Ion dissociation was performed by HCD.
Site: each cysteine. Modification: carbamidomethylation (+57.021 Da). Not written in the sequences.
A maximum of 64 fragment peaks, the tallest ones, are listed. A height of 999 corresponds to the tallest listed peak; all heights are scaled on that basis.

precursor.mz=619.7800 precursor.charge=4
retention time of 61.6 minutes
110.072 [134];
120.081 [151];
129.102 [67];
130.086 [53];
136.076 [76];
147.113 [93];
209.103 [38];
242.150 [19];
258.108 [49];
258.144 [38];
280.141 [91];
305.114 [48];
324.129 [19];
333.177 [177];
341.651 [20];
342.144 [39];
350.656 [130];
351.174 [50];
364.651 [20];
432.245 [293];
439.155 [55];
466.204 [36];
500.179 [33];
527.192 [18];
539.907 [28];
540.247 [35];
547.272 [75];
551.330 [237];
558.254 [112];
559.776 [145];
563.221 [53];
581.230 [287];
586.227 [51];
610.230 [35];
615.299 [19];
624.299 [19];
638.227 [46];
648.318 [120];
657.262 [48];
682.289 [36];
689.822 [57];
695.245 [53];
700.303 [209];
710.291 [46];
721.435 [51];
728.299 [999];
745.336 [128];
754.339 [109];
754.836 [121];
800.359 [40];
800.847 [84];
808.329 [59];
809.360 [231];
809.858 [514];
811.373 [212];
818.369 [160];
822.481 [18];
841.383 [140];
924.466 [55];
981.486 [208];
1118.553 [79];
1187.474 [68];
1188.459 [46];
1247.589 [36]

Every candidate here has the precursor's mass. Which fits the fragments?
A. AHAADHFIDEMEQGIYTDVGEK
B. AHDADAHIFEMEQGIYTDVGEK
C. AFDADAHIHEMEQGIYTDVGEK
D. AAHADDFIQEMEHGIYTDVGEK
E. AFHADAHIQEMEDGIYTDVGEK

D
Matching b and y ions: 13 for A, 12 for B, 13 for C, 22 for D and 9 for E.

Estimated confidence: 0.99
Peak annotations:
immonium H 110.072
immonium F 120.081
y1-H2O 129.102
y1-NH3 130.086
immonium Y 136.076
y1 147.113
int(AH) 209.103
int(IQ) 242.150
int(QE) 258.108
y2-H2O 258.144
b3 280.141
int(HAD) 324.129
y3 333.177
b4 351.174
b7++ 364.651
y4 432.245
int(HADD) 439.155
b5 466.204
int(EMEH) 527.192
y5 547.272
y10++ 559.776
b6-H2O 563.221
b6 581.230
y11++ 624.299
y6 648.318
b18+++ 682.289
y12++ 689.822
a7 700.303
b7-H2O 710.291
b7 728.299
y13-H2O++ 745.336
y13++ 754.339
y13++ isotope 754.836
y14-H2O++ 809.360
y14-NH3++ 809.858
y14++ 818.369
b8 841.383
y8 924.466
y9 981.486
y10 1118.553
y11 1247.589